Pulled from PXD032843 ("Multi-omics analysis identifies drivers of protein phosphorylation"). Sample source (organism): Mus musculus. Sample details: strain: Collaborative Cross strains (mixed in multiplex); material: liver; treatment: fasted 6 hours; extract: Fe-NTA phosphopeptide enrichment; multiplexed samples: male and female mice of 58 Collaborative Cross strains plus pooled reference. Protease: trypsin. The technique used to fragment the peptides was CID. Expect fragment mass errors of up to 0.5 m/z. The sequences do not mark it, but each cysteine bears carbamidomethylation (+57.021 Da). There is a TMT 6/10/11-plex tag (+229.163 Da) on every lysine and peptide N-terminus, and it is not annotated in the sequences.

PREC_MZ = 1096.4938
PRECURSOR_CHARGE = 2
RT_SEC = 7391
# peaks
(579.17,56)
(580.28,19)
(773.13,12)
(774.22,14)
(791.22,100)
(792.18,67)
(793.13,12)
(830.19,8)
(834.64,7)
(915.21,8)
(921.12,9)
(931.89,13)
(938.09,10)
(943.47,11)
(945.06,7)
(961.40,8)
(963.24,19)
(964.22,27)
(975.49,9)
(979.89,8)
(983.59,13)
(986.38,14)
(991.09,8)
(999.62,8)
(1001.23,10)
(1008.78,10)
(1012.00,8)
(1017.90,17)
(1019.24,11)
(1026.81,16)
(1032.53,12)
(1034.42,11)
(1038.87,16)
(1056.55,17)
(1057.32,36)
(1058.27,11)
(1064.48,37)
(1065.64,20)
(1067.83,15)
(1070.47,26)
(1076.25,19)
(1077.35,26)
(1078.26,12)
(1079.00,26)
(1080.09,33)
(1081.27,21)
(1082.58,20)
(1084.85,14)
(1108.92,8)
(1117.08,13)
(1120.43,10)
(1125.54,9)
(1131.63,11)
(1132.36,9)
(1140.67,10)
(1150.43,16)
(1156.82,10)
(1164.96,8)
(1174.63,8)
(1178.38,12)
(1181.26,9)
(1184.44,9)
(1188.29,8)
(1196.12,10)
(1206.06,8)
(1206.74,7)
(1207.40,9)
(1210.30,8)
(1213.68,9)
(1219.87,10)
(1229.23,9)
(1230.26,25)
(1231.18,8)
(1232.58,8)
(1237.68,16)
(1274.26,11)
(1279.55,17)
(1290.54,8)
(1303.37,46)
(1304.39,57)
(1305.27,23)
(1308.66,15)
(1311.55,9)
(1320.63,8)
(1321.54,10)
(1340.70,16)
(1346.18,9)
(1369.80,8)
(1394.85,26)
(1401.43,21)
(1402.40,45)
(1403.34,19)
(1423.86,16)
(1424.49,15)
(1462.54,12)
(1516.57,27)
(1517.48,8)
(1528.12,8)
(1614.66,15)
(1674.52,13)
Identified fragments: y5 at 579.17, y5 13C at 580.28, b5-H3PO4 or y7-NH3 at 774.22, y7 at 791.22, y9 at 963.24, b9-H3PO4 at 1188.29, y11 at 1207.40, b8 at 1229.23, b10-H3PO4 at 1303.37, y12 at 1320.63, b10 at 1401.43
ID: AS[+79.9663]QEFLEDGDPDGLFSR
Probability correct: 90%
Modifications: phosphorylation on S2; Error: +2.6 ppm; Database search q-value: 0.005